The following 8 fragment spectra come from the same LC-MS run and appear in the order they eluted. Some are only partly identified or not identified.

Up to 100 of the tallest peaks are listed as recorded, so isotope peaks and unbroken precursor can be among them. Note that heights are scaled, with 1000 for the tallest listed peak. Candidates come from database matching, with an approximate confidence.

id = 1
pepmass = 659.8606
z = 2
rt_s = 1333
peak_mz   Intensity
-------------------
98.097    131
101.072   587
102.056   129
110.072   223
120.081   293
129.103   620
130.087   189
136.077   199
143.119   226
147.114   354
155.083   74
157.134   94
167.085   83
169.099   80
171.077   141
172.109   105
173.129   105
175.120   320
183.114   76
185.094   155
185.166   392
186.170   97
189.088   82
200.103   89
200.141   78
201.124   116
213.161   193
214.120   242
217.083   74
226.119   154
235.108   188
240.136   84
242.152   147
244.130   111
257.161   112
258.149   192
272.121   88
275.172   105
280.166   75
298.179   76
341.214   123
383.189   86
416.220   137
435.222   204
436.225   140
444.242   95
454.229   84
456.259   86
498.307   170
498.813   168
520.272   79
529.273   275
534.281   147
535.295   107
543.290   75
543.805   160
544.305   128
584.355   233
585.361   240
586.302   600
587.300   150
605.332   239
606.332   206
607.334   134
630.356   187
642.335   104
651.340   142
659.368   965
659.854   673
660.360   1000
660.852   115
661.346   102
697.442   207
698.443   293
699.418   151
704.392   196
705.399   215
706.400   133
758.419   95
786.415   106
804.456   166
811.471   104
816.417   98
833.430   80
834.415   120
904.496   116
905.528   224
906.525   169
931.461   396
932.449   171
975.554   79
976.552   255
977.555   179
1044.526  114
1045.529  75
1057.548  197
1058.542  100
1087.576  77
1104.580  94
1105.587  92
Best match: no reliable match

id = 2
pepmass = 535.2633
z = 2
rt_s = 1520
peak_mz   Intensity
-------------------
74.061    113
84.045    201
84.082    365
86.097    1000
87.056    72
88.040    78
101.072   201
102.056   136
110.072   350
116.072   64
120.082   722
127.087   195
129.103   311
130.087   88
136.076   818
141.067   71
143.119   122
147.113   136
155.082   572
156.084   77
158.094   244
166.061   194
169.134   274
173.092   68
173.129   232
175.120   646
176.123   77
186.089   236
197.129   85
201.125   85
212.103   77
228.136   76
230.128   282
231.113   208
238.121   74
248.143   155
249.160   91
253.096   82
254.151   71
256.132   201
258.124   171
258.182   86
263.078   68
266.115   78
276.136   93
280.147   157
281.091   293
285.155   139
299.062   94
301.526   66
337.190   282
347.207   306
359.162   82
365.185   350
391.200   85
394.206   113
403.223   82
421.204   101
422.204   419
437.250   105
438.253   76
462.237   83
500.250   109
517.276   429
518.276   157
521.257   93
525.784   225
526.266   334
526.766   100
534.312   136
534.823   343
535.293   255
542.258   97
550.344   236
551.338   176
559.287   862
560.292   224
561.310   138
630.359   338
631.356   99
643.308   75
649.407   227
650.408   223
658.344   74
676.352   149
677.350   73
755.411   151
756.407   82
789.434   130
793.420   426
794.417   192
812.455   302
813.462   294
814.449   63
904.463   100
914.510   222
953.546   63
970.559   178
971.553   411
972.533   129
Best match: [Formyl]-HDLDLIC[Carbamidomethyl]R (prob. 65%); anything else (prob. 35%)
Fragment ions:
Imm-L/I 86.097
Imm-D 88.040
Imm-H 110.072
y1-NH3 158.094
b1 166.061
y1 175.120
y1 iso1 176.123
a2 253.096
b2-H2O 263.078
b2 281.091
prec-H2O++ 526.266
prec-H2O++ iso1 526.766
y4 561.310
y5-H2O 658.344
y5 676.352
y5 iso1 677.350
y6 789.434
y7 904.463

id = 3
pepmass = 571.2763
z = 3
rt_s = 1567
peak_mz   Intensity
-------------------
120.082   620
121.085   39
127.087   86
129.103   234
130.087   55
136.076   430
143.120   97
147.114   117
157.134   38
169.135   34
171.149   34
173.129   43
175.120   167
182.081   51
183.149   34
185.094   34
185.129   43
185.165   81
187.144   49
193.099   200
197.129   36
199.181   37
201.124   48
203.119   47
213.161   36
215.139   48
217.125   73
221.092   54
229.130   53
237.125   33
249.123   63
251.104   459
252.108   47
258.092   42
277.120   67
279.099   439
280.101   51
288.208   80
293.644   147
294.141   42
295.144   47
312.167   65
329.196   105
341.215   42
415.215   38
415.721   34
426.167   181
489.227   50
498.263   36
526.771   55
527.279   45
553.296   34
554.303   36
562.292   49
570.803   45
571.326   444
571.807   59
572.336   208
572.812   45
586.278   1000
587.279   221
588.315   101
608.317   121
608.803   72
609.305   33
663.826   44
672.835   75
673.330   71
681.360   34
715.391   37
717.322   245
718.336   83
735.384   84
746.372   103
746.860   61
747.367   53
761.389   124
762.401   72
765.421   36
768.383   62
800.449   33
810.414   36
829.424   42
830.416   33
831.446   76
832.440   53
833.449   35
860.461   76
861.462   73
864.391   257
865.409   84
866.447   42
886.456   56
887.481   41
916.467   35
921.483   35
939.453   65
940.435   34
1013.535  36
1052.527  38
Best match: GYFEYIEENK[Methyl]YSR (prob. 35%); anything else (prob. 65%)
Fragment ions:
Imm-F 120.082
Imm-F iso1 121.085
Imm-Y 136.076
y1 175.120
a2 193.099
b2 221.092
y8++ 526.771
y10-H2O++ 663.826
y10++ 672.835
y5 681.360
b11-NH3++ 717.322
y11++ 746.372
y6 810.414
y7 939.453
y8 1052.527

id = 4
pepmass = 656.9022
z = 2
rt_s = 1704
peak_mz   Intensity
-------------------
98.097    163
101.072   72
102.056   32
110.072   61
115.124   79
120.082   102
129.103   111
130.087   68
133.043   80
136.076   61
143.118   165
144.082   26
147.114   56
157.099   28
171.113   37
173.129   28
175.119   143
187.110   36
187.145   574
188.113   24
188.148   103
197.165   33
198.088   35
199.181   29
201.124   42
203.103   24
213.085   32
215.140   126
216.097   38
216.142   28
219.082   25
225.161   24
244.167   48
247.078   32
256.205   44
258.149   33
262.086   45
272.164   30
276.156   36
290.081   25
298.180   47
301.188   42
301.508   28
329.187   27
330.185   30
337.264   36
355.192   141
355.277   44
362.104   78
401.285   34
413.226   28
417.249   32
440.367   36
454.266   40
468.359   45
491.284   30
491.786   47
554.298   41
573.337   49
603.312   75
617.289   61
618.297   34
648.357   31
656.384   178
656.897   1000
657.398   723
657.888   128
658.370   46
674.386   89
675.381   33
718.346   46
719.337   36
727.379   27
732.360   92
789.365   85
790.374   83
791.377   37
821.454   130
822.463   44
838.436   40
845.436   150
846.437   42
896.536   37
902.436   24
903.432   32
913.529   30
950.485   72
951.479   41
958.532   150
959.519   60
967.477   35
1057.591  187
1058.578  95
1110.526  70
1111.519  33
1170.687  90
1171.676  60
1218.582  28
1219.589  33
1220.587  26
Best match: unidentified

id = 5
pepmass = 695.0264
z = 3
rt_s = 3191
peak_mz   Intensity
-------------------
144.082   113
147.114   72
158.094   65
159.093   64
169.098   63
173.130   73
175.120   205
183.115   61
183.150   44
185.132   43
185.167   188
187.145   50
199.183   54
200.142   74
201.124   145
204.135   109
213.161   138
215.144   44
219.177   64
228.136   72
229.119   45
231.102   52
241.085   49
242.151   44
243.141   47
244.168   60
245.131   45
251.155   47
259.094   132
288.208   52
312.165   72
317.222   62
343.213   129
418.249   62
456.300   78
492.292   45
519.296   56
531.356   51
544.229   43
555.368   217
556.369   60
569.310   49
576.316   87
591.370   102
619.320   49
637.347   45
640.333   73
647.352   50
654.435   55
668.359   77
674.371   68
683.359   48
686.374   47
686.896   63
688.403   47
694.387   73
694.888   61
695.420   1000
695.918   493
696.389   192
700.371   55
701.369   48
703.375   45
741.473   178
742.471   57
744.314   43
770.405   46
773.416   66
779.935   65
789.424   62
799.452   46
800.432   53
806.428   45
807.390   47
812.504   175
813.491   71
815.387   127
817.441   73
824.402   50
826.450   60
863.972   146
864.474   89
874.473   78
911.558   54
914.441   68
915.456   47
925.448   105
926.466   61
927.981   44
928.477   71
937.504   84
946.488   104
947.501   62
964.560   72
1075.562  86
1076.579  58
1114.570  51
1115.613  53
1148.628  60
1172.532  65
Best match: EEVPEGMEEAAVASVVLPAR (prob. 90%)
PTMs: none; Precursor error: +13.0 ppm; Bond coverage: 9 of 19; Residues the ladder does not order: V3-A11, P18-A19
Fragment ions:
y1-NH3 158.094
y1 175.120
a2 231.102
b2-H2O 241.085
AAV internal 242.151
b2 259.094
y3 343.213
y4 456.300
y5 555.368
y5 iso1 556.369
y13-H2O++ 647.352
y6 654.435
y7 741.473
y7 iso1 742.471
y16-NH3++ 806.428
y8 812.504
y9 911.558

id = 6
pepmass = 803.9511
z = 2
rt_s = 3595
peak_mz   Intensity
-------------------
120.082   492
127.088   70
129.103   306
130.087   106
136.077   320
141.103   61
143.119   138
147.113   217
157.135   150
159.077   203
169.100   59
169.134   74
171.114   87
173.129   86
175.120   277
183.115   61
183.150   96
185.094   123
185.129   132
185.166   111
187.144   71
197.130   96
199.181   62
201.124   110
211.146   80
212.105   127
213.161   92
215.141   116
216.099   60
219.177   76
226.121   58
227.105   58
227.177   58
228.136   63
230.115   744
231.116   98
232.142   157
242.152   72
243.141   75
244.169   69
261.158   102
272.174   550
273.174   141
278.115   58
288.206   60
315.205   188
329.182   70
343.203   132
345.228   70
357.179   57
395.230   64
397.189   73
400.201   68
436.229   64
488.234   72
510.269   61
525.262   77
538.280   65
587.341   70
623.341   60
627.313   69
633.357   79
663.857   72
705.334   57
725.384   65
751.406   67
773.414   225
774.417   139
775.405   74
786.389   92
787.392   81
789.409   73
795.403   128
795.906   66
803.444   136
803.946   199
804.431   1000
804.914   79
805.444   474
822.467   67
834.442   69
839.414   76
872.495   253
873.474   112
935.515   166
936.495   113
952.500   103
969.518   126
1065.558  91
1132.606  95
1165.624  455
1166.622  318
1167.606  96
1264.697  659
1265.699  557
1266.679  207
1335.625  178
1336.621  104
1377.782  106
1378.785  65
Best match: TGAIVD[Dehydrated]VPVGEELLGR (prob. 85%); anything else (prob. 15%)
PTMs: dehydration on D6; Precursor error: +9.3 ppm; Bond coverage: 9 of 15; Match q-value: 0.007; Residues the ladder does not order: T1-G2, D6-P8, G10-L13
Fragment ions:
b2 159.077
y1 175.120
b3-H2O 212.105
b3 230.115
b3 iso1 231.116
y2 232.142
GAI internal 242.152
a4 315.205
b4 343.203
y3 345.228
y7 773.414
y7 iso1 774.417
prec++ 803.946
y8 872.495
b10-H2O 873.474
y9-NH3 952.500
y11 1165.624
y11 iso1 1166.622
y12 1264.697
y12 iso1 1265.699
y13 1377.782
y13 iso1 1378.785

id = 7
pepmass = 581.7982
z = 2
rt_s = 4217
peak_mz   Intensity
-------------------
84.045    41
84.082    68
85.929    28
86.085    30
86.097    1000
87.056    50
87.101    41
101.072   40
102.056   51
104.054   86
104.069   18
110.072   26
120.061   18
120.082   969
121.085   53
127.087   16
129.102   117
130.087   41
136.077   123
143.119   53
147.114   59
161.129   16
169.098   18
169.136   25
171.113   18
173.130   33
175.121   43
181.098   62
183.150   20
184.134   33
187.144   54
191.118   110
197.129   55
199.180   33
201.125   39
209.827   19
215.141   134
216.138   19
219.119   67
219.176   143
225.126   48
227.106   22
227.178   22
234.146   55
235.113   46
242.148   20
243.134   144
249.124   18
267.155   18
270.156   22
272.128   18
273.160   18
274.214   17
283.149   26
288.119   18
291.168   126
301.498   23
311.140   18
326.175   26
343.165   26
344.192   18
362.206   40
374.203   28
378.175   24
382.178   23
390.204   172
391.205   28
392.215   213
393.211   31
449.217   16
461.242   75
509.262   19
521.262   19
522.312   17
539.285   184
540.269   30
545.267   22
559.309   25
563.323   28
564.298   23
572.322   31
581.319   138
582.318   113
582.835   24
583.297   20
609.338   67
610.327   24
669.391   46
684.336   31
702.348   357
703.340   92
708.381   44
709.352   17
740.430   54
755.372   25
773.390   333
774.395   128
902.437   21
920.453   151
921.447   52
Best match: [Formyl]-TIFAYFTGSK (prob. 85%); anything else (prob. 15%)
PTMs: formylation on the N-terminus; Precursor error: +9.6 ppm; Bond coverage: 8 of 9; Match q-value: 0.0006; Residues the ladder does not order: T1-I2
Fragment ions:
Imm-K-NH3 84.082
Imm-L/I 86.097
Imm-L/I iso1 87.101
a1 102.056
Imm-F 120.082
Imm-F iso1 121.085
y1-H2O 129.102
y1-NH3 130.087
Imm-Y 136.077
y1 147.114
a2 215.141
y2-H2O 216.138
b2-H2O 225.126
y2 234.146
b2 243.134
FT internal 249.124
y3-H2O 273.160
y3 291.168
YF internal 311.140
y6-NH3++ 343.165
a3 362.206
y4-H2O 374.203
FAY internal 382.178
b3 390.204
b3 iso1 391.205
y4 392.215
b4 461.242
y5 539.285
y6-H2O 684.336
y6 702.348
y7-H2O 755.372
y7 773.390
y7 iso1 774.395
y8-H2O 902.437
y8 920.453

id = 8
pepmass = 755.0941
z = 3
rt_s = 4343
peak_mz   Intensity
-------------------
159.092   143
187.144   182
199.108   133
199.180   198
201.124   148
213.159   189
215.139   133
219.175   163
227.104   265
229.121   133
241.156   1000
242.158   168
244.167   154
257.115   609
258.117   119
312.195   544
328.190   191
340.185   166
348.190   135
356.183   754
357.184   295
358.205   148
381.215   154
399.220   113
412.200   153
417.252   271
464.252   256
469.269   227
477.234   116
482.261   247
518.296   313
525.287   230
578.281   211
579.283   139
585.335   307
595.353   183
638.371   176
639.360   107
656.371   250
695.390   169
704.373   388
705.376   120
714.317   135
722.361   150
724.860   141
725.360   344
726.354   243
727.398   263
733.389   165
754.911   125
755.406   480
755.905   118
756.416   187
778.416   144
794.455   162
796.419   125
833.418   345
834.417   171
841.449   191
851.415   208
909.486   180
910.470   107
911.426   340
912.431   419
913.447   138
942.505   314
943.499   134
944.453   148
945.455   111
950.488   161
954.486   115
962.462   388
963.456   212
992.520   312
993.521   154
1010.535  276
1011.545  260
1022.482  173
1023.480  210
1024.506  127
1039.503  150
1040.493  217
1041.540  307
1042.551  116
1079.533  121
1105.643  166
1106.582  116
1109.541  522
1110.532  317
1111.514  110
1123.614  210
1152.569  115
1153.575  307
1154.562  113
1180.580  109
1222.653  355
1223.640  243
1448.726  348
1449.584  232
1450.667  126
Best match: [Formyl]-VFHLLGVDTLVVTNAAGGLNPK (prob. 70%); anything else (prob. 30%)
Fragment ions:
y2 244.167
y3 358.205
b3 412.200
b4 525.287
y6 585.335
b5 638.371
y7-NH3 639.360
y7 656.371
b6 695.390
y8 727.398
b7 794.455
y9 841.449
b8 909.486
y10 942.505
b9-H2O 992.520
b9-H2O iso1 993.521
b9 1010.535
b9 iso1 1011.545
b10 1123.614

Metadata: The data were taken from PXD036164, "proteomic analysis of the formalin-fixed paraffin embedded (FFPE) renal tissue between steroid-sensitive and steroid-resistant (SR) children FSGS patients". The sample was taken from Homo sapiens. Pediatric focal segmental glomerulosclerosis patients were compared by steroid response to find proteins and pathways linked to steroid resistance. Formalin-fixed paraffin-embedded renal biopsies from steroid-sensitive and steroid-resistant patients were profiled by label-free LC-MS/MS proteomics. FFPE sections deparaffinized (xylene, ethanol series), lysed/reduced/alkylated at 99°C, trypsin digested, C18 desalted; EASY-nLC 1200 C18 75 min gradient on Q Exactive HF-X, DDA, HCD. Conditions of this sample: material: kidney biopsy, formalin-fixed paraffin-embedded; clinical group: focal segmental glomerulosclerosis (children). Protease for the digest: trypsin. The peptide ions were fragmented by HCD.